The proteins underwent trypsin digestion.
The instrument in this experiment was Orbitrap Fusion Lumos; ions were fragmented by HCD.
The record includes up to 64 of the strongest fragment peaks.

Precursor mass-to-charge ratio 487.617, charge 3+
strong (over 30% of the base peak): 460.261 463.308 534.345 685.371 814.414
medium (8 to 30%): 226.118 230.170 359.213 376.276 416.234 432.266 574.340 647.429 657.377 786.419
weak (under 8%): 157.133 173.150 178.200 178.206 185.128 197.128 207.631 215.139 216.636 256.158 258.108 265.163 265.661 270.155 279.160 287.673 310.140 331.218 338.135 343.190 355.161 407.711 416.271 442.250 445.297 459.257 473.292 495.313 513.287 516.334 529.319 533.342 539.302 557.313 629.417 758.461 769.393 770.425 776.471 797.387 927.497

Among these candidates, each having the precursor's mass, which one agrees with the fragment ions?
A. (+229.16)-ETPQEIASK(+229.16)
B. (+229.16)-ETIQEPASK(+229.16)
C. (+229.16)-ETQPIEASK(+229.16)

Final answer: A, (+229.16)-ETPQEIASK(+229.16). Matched b and y ions: 11 for A, 6 for B and 8 for C.

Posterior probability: 99%
What each peak is: 376.276 [y1], 463.308 [y2], 534.345 [y3], 647.429 [y4], 776.471 [y5], 359.213 [b1], 460.261 [b2], 557.313 [b3], 685.371 [b4], 814.414 [b5], 927.497 [b6], 445.297 [y2-H2O], 516.334 [y3-H2O], 629.417 [y4-H2O], 758.461 [y5-H2O], 442.250 [b2-H2O], 539.302 [b3-H2O], 797.387 [b5-NH3], 331.218 [a1], 432.266 [a2], 529.319 [a3], 657.377 [a4], 786.419 [a5], 157.133 [internal IA-CO], 185.128 [internal IA], 226.118 [internal PQ], 258.108 [internal QE], 355.161 [internal PQE], 230.170 [whole tag]